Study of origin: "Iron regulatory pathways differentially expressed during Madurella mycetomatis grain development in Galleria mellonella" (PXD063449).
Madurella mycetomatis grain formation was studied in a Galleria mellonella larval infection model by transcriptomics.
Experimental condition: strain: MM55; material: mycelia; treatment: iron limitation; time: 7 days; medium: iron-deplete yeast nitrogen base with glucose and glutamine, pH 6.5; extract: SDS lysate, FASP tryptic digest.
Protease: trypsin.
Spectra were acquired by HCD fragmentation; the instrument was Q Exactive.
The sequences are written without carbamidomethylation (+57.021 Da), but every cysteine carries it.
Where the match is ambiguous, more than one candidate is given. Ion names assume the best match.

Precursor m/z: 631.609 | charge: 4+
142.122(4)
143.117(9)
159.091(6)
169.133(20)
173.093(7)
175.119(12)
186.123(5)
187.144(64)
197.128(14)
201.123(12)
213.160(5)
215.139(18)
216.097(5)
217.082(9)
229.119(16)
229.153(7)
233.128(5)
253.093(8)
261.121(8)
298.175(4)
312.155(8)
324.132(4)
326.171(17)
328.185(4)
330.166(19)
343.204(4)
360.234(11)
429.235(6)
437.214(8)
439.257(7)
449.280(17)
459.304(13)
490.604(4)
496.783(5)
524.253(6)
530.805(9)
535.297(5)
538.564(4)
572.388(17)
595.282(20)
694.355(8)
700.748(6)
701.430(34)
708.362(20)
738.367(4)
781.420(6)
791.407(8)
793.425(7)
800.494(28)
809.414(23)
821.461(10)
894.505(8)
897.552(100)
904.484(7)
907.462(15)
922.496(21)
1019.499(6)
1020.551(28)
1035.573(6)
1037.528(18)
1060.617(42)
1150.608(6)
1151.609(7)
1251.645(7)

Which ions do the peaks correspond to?
173.093  TA internal
175.119  y1
186.123  GK internal
187.144  a2
197.128  b2-H2O
201.123  DL-CO internal
213.160  LV internal
215.139  b2
217.082  TD internal
229.119  DL internal
233.128  YP-CO internal
253.093  HD internal
261.121  YP internal
298.175  b3-H2O
312.155  LTD-H2O internal
324.132  HDA internal
326.171  PVE internal
328.185  DLV internal
330.166  LTD internal
343.204  y3-NH3
360.234  y3
429.235  TDLV internal
437.214  HDAI internal
439.257  PVEI internal
449.280  y8++
459.304  y4
530.805  y9++
572.388  y5
701.430  y6
738.367  b7
781.420  a8
791.407  b8-H2O
800.494  y7
809.414  b8
894.505  a9
897.552  y8
904.484  b9-H2O
922.496  b9
1035.573  b10
1060.617  y9
1251.645  b12

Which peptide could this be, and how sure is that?
#1 TLTAVHDAILTDLVYPVEIVGKR (0.99)

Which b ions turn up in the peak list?
b2, b7, b8, b9, b10 and b12.

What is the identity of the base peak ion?
Ion y8 is the peak at m/z 897.552: the last 8 residues (PVEIVGKR), charge 1+.

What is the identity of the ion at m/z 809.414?
The annotation at m/z 809.414 is b8, which stands for the first 8 residues (TLTAVHDA), charge 1+.

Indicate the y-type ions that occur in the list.
y1, y3, y4, y5, y6, y7, y8 and y9.